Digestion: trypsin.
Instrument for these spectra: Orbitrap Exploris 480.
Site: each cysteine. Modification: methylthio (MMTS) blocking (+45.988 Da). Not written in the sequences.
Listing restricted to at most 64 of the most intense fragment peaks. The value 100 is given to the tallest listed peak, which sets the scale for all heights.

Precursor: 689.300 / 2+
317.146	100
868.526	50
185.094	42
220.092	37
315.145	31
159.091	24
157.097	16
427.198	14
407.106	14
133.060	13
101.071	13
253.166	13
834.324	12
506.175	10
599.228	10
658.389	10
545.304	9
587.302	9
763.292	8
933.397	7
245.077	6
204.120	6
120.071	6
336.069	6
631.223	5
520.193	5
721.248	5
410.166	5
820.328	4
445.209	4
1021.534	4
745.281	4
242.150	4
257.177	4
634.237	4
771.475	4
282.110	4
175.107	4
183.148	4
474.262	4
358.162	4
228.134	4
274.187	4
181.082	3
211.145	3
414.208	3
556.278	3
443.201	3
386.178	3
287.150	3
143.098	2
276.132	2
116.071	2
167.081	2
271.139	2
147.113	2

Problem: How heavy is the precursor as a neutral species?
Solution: Mass (neutral) 1376.585 Da, computed as (m/z − 1.00728) × 2.

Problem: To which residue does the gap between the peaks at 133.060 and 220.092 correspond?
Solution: Between the peaks lies a gap of 87.032, matching serine (S), for which the residue mass is 87.032.

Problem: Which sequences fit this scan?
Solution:
#1 WQICADAVQPSN - high

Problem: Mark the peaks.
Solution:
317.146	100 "y3"
868.526	50 "unassigned"
185.094	42 "internal PS"
220.092	37 "y2"
315.145	31 "b2"
159.091	24 "imm. W"
157.097	16 "internal PS-CO"
427.198	14 "y4-H2O"
407.106	14 "internal CADA"
133.060	13 "y1"
101.071	13 "imm. Q"
253.166	13 "unassigned"
834.324	12 "b7"
506.175	10 "unassigned"
599.228	10 "unassigned"
658.389	10 "unassigned"
545.304	9 "unassigned"
587.302	9 "unassigned"
763.292	8 "b6"
933.397	7 "b8"
245.077	6 "unassigned"
204.120	6 "unassigned"
120.071	6 "unassigned"
336.069	6 "internal CAD"
631.223	5 "unassigned"
520.193	5 "unassigned"
721.248	5 "unassigned"
410.166	5 "unassigned"
820.328	4 "unassigned"
445.209	4 "y4"
1021.534	4 "unassigned"
745.281	4 "b6-H2O"
242.150	4 "internal QI"
257.177	4 "unassigned"
634.237	4 "unassigned"
771.475	4 "unassigned"
282.110	4 "unassigned"
175.107	4 "unassigned"
183.148	4 "unassigned"
474.262	4 "unassigned"
358.162	4 "unassigned"
228.134	4 "internal VQ"
274.187	4 "unassigned"
181.082	3 "unassigned"
211.145	3 "unassigned"
414.208	3 "unassigned"
556.278	3 "unassigned"
443.201	3 "unassigned"
386.178	3 "unassigned"
287.150	3 "a2"
143.098	2 "unassigned"
276.132	2 "unassigned"
116.071	2 "unassigned"
167.081	2 "internal PS-H2O"
271.139	2 "unassigned"
147.113	2 "unassigned"